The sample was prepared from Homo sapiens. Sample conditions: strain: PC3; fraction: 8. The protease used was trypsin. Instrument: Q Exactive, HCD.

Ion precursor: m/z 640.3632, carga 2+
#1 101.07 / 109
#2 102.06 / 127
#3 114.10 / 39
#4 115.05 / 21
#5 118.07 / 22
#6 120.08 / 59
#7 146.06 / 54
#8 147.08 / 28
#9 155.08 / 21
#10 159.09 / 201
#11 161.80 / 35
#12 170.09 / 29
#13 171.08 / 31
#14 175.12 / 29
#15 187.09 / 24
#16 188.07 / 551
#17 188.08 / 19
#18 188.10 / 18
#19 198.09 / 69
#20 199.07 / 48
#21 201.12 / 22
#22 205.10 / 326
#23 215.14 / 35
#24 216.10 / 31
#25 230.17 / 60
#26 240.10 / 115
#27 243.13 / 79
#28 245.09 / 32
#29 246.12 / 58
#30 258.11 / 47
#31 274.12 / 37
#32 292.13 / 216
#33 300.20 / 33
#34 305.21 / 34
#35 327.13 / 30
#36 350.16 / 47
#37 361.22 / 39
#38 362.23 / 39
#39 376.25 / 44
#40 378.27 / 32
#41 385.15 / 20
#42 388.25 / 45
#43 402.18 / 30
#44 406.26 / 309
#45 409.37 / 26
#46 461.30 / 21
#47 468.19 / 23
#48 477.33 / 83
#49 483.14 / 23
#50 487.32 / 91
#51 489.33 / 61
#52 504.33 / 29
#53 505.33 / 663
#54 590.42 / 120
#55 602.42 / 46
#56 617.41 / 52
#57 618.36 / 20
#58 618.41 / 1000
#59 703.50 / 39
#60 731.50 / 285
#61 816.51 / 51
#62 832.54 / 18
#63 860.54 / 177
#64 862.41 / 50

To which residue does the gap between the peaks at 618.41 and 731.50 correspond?
The residue matching the gap of 113.09 is leucine or isoleucine (L/I), residue mass 113.08.

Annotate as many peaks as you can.
618.41 = b3, 505.33 = b2, 205.10 = y1, 406.26 = b1, 731.50 = b4, 292.13 = y2, 159.09 = immonium W, 860.54 = b5, 102.06 = immonium E, 590.42 = a3, 240.10 = int EQ-18, 101.07 = immonium Q, 487.32 = b2-18, 477.33 = a2, 243.13 = int IE, 198.09 = int QS-18, 258.11 = int EQ, 703.50 = a4, 274.12 = y2-18, 215.14 = int IE-28, 305.21 = whole tag, 378.27 = a1, 216.10 = int QS, 402.18 = y3-18, 187.09 = y1-18, 188.10 = int QS-28, 832.54 = a5

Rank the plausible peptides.
(+304.21)-TVIIEQSW, 0.99

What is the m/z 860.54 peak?
m/z 860.54 corresponds to b5, i.e. the first 5 residues (TVIIE), charge 1+.

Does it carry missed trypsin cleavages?
Missed cleavages: none.

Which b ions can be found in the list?
b1, b2, b3, b4 and b5.

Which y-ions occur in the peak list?
y1 and y2.